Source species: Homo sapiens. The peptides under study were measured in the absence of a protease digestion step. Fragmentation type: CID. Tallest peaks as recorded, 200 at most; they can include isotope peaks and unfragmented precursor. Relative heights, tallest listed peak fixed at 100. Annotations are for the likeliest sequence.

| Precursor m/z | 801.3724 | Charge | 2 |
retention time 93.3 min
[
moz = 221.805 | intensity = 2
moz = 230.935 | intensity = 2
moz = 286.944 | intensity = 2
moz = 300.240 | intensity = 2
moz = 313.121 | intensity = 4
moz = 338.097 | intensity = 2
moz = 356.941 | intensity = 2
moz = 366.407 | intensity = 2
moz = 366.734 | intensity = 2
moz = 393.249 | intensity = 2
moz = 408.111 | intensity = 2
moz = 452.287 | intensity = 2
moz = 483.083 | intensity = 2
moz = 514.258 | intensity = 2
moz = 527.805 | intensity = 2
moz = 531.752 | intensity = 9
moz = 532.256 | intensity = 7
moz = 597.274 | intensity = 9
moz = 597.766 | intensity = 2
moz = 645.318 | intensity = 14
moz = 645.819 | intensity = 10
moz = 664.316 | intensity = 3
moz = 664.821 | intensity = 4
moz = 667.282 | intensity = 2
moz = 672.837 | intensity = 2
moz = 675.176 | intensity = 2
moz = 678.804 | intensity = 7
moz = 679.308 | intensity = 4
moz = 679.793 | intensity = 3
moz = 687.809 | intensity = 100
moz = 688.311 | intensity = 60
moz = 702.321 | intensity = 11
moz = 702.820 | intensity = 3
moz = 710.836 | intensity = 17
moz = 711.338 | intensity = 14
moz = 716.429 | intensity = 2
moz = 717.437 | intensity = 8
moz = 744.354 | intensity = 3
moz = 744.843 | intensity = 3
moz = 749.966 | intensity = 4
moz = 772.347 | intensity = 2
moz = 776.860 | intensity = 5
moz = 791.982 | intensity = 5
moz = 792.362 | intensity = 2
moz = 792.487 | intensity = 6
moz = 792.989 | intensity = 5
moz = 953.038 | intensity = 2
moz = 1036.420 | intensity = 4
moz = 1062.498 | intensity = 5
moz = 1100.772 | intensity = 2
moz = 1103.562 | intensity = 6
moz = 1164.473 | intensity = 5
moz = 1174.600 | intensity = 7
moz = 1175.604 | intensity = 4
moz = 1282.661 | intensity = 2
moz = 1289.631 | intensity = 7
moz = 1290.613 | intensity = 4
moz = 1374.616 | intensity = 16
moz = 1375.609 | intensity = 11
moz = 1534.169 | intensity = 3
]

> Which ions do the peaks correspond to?
687.809 → y12++
688.311 → y12++ isotope
710.836 → b13++
1374.616 → y12
711.338 → b13++ isotope
645.318 → b12++
1375.609 → y12 isotope
702.321 → b13-NH3++
645.819 → b12++ isotope
1174.600 → b11
1289.631 → b12
678.804 → y12-H2O++
1103.562 → b10
1164.473 → y10
1175.604 → b11 isotope
679.308 → y12-H2O++ isotope
1036.420 → y9
313.121 → y2
702.820 → b13-NH3++ isotope
744.354 → y13++
452.287 → internal-LPLQ
792.362 → p-H2O++

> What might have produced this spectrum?
NLPLQNNHTAADMY
Assignment confidence: 99%

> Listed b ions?
b10, b11, b12 and b13.